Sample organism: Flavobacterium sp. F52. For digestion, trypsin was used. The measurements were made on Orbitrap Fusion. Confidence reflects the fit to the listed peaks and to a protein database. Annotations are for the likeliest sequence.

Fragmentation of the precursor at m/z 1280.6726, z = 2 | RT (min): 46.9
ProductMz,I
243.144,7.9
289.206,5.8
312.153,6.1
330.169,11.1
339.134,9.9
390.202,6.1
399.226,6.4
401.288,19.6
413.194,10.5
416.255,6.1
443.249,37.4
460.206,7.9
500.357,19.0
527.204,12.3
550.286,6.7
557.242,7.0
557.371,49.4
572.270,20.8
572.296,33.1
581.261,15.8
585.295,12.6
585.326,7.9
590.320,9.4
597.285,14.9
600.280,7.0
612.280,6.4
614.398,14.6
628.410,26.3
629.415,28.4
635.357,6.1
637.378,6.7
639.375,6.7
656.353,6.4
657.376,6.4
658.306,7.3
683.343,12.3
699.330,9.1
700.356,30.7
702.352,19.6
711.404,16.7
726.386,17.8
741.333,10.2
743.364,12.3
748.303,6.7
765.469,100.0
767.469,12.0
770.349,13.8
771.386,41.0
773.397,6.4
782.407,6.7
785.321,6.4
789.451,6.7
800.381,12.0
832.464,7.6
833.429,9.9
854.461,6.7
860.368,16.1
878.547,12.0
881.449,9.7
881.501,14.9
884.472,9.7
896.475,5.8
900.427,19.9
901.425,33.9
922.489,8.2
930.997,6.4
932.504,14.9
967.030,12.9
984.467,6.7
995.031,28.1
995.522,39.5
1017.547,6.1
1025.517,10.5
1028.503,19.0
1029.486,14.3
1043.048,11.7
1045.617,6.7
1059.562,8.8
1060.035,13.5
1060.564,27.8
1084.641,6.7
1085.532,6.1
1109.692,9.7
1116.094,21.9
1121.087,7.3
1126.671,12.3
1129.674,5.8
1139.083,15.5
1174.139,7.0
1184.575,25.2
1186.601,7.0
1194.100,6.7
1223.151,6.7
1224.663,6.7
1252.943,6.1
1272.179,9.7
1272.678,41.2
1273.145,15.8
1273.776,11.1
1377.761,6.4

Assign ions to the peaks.
y3 (401.288), y4 (500.357), y5 (557.371), y6 (628.410), y7 (765.469), y8 (878.547), y10 (1126.671), y17(2+) (930.997), y18(2+) (995.031), y19(2+) (1059.562), y20(2+) (1116.094), y22(2+) (1223.151), b3 (330.169), b4 (443.249), b5 (572.296), b6 (700.356), b7 (771.386), b8 (900.427), b9 (1028.503), b10 (1085.532), b11 (1184.575), y17-NH3(2+) (922.489), b3-H2O (312.153), precursor-NH3(2+) (1272.179)

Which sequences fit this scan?
DTLIEQAEQGVSYFTIHAGVLLR, 0.99

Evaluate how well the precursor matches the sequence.
Theoretical m/z = 1280.6739, thus error = -1.0 ppm.

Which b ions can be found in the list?
b3, b4, b5, b6, b7, b8, b9, b10 and b11.

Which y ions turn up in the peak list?
y3, y4, y5, y6, y7, y8, y10, y17, y18, y19, y20 and y22.